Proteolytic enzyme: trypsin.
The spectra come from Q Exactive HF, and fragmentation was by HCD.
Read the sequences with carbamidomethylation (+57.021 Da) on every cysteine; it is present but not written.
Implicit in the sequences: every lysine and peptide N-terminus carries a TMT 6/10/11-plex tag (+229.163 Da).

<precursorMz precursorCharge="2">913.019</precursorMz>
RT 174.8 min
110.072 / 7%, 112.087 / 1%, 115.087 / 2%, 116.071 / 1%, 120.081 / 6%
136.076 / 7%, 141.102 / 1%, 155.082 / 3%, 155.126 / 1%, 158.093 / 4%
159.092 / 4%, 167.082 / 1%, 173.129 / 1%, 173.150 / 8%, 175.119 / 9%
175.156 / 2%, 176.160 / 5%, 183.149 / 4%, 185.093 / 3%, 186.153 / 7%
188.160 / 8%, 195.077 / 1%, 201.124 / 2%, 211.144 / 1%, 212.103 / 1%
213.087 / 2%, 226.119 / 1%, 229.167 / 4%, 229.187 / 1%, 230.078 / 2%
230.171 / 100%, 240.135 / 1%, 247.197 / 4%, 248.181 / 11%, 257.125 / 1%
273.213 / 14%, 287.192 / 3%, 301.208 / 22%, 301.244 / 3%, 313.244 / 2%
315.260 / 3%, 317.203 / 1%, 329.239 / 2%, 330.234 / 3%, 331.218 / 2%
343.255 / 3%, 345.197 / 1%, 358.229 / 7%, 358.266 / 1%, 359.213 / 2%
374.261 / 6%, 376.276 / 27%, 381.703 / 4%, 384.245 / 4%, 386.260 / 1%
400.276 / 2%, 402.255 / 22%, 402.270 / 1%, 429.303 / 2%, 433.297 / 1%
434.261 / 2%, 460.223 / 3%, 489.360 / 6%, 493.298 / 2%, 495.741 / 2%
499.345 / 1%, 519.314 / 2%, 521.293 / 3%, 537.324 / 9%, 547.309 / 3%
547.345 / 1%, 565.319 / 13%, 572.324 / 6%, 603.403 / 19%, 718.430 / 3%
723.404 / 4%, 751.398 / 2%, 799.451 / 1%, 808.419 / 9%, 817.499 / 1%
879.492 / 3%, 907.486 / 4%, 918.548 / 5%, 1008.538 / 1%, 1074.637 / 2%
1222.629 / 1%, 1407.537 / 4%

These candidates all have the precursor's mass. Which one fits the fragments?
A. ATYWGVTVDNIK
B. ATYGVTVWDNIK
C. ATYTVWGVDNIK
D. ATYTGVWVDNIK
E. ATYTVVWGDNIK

ATYWGVTVDNIK, candidate A.

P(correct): 99%
Fragment annotation: 136.076 is Y immonium | 159.092 is W immonium | 230.171 is cleaved tag | 273.213 is a_1 | 301.208 is b_1 | 358.266 is y_1-H2O | 374.261 is a_2 | 376.276 is y_1 | 384.245 is b_2-H2O | 402.255 is b_2 | 489.360 is y_2 | 537.324 is a_3 | 547.309 is b_3-H2O | 565.319 is b_3 | 603.403 is y_3 | 718.430 is y_4 | 723.404 is a_4 | 751.398 is b_4 | 808.419 is b_5 | 817.499 is y_5 | 879.492 is a_6 | 907.486 is b_6 | 918.548 is y_6 | 1008.538 is b_7 | 1074.637 is y_8 | 1222.629 is b_9